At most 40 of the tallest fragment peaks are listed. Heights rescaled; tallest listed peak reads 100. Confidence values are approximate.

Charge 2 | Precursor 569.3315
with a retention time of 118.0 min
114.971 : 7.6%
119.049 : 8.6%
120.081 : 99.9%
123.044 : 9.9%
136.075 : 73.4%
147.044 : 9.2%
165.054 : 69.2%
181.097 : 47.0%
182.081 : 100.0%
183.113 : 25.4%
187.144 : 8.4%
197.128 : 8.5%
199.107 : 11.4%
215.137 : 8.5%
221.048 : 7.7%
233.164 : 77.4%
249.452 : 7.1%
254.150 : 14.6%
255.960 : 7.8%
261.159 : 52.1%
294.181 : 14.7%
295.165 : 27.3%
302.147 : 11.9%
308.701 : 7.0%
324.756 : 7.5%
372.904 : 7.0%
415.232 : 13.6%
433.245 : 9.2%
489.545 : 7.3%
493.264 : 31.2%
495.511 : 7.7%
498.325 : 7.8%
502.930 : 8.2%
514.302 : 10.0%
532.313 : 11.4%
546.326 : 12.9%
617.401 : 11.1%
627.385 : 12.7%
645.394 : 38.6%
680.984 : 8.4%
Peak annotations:
- 120.081: imm(F)
- 136.075: imm(Y)
- 181.097: internal-PT-H2O
- 182.081: y1
- 187.144: internal-TI-CO
- 197.128: internal-TI-H2O
- 199.107: internal-PT
- 215.137: internal-TI
- 233.164: a2
- 261.159: b2
- 295.165: y2
- 493.264: y4
- 514.302: b5-H2O
- 532.313: b5
- 617.401: a6
- 627.385: b6-H2O
- 645.394: b6
Peptide call: FLVTALPTIY
Conf.: 0.99
Chemical formula: C57H88N10O14; Calculated mass: 1136.6481 Da; Matched intensity: 68%; Protein's organism: Brugia malayi; Residues whose order the peaks leave open: F1-L2, V3-A5, P7-T8

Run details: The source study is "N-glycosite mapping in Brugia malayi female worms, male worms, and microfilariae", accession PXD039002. Species of origin: Brugia malayi. Experimental condition: material: whole worms; time: adult female; treatment: PNGase F deglycosylation in 18O water; extract: total tryptic peptides (no enrichment). Cleavage enzyme: trypsin. Instrument used: Q Exactive. Fragmentation used: HCD.